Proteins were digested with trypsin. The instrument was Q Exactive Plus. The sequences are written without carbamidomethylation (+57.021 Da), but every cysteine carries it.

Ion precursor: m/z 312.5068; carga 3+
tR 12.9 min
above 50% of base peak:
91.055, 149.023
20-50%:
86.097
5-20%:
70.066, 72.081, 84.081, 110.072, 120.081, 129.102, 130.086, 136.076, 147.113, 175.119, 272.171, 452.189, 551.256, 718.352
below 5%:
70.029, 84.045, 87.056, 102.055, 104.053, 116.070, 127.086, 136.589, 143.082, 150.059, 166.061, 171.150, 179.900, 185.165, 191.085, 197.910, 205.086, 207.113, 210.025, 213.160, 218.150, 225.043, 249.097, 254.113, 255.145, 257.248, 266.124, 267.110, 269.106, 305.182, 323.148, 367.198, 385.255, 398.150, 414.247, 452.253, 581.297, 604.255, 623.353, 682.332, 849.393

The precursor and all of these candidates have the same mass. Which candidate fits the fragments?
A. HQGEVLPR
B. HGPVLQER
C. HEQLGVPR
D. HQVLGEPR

Option A: HQGEVLPR. Compare the matched b and y ions: 8 for A, 1 for B, 4 for C and 4 for D.

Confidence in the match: confident
Peaks accounted for: {"immonium P": 70.066, "immonium V": 72.081, "immonium E-18": 84.045, "immonium L/I": 86.097, "immonium E": 102.055, "immonium H": 110.072, "y2^2": 136.589, "y1": 175.119, "b2-17": 249.097, "y2-17": 255.145, "b2": 266.124, "y2": 272.171, "b3": 323.148, "y3": 385.255, "b4": 452.189, "b5": 551.256}